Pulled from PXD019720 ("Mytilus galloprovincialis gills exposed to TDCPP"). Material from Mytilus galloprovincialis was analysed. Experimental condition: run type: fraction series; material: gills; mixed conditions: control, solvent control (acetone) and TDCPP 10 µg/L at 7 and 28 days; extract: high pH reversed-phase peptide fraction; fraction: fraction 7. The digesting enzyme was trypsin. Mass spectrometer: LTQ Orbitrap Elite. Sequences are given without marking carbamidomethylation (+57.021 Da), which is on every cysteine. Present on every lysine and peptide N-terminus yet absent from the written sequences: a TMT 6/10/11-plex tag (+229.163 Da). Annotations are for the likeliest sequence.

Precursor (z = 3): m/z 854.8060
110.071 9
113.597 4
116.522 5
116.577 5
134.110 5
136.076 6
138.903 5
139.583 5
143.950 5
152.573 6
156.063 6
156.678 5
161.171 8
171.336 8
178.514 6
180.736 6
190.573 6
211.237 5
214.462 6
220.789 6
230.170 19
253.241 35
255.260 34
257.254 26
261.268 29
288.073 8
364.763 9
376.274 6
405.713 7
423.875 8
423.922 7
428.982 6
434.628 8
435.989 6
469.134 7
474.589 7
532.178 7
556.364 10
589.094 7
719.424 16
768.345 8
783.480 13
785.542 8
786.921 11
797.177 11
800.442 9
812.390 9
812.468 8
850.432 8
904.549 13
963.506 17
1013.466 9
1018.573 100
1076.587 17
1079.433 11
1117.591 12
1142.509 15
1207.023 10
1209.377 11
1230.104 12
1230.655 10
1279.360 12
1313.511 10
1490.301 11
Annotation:
- 136.076: imm Y
- 230.170: cleaved tag
- 376.274: y1
- 556.364: b3
- 719.424: b4
- 800.442: y4
- 963.506: y5
- 1018.573: b7
- 1076.587: y6
- 1117.591: y17 2+
Best match: VQVYLADPQGSVLYNYFK - 90%
Mods: only the fixed ones
Molecular formula: C116[13C]8H186N24[15N]2O32
Error: +1.0 ppm
Matched intensity: 29%
Bonds covered: 8 of 17
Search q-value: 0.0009
Protein match: Cysteine synthase 1 (MGAL_10B017601, A0A8B6CM37)
Order taken from the database: Q2-V3, L5-D7, P8-V12, N15-F17